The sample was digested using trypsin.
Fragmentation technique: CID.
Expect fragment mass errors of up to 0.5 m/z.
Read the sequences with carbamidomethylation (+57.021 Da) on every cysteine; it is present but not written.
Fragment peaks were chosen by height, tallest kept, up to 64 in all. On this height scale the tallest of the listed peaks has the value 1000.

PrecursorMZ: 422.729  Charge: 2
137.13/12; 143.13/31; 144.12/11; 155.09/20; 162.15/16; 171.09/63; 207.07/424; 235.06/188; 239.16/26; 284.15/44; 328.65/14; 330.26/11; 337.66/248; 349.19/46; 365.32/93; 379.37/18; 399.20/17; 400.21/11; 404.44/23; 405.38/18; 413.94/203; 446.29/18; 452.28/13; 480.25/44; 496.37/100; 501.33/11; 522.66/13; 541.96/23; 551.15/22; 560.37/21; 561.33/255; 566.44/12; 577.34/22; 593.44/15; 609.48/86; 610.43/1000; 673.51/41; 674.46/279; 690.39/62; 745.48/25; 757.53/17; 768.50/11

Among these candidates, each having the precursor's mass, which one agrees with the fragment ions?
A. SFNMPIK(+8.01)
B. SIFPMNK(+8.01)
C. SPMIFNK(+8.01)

A fits best. Matching the b and y ions to the spectrum gives 11 for A, 5 for B and 5 for C.

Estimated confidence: 0.99
Fragment ions: y1 at 155.09, a2 at 207.07, b2 at 235.06, b3 at 349.19, y3 at 365.32, prec-H2O++ at 413.94, b4 at 480.25, y4 at 496.37, b5-NH3 at 560.37, b5 at 577.34, y5 at 610.43, b6-NH3 at 673.51, b6 at 690.39